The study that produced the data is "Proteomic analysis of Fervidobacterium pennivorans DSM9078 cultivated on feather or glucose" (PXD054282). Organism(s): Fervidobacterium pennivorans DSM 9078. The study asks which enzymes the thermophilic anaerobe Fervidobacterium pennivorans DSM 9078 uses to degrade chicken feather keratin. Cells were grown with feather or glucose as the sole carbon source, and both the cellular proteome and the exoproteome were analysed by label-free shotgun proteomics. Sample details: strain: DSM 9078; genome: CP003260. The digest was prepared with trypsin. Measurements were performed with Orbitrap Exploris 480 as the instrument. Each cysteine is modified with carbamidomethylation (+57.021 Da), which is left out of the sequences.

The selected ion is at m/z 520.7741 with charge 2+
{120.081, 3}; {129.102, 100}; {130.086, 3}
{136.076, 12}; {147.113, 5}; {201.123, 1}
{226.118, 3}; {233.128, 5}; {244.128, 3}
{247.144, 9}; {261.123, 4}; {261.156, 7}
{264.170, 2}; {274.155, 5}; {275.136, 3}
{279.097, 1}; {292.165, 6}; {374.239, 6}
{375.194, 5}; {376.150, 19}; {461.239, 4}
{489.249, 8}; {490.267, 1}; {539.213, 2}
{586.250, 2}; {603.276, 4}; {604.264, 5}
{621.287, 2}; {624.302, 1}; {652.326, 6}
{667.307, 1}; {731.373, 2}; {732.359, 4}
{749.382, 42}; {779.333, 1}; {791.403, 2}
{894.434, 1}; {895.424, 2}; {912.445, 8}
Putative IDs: {"KYPYDLNK": "99%"}
Molecular formula: C49H73N11O14 | Monoisotopic mass: 1039.5338 Da
Marked peaks:
| m/z | ion |
|---|---|
| 147.113 | y1+ |
| 261.156 | y2+ |
| 374.239 | y3+ |
| 652.326 | y5+ |
| 749.382 | y6+ |
| 375.194 | y6++ |
| 912.445 | y7+ |
| 292.165 | b2+ |
| 667.307 | b5+ |
| 894.434 | b7+ |
| 129.102 | y1-H2O+ |
| 130.086 | y1-NH3+ |
| 244.128 | y2-NH3+ |
| 731.373 | y6-H2O+ |
| 732.359 | y6-NH3+ |
| 895.424 | y7-NH3+ |
| 274.155 | b2-H2O+ |
| 275.136 | b2-NH3+ |
| 264.170 | a2+ |
| 233.128 | internal-YP-CO |
| 261.123 | internal-YP |
| 279.097 | internal-YD |
| 376.150 | internal-PYD |
| 539.213 | internal-YPYD |
| 603.276 | internal-PYDLN |
| 136.076 | immonium Y |